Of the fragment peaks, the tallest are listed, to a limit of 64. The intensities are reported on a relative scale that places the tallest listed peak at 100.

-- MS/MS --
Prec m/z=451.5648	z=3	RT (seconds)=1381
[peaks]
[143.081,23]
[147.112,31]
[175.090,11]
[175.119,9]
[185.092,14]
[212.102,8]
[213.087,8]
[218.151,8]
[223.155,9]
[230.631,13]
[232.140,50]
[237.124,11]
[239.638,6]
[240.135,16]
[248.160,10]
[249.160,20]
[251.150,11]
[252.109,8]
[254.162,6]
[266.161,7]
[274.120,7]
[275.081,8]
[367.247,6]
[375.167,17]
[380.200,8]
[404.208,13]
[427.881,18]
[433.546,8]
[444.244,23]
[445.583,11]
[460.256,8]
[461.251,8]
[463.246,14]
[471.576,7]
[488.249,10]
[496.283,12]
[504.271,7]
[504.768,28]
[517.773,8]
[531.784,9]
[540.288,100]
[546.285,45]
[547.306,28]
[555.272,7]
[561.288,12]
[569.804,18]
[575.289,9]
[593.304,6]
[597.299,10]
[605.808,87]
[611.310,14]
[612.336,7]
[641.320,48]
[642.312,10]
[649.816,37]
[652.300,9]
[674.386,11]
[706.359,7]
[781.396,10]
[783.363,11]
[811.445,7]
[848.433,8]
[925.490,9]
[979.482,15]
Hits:
1) AAMAARPHSIDGR, high, 99%
Modified residues: none; Chemical formula: C55H93N21O17S; Matched intensity: 43%; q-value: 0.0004; Neutral mass: 1351.673 Da; Specificity: one end was not made by the enzyme; Order not shown by the fragments: A5-R6, P7-S9, I10-D11
Peak identities:
- y10++, 540.288
- y11++, 605.808
- y2+, 232.140
- y12++, 641.320
- y9++, 504.768
- b2+, 143.081
- y11+++, 404.208
- y4++, 230.631
- b11++, 561.288
- y7+, 781.396
- y11-NH3++, 597.299
- y1+, 175.119
- y10-NH3++, 531.784
- y4+, 460.256
- b3+, 274.120
- b6-NH3+, 555.272
- int(RP), 254.162

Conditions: Sample organism: Cricetulus griseus. Recorded for this sample: strain: CHO-K1 (monoclonal antibody producing); material: cells; medium: SFM-II; treatment: 37 °C (no shift). Proteins were subjected to digestion with trypsin. Instrument: Orbitrap Eclipse (fragmentation by HCD).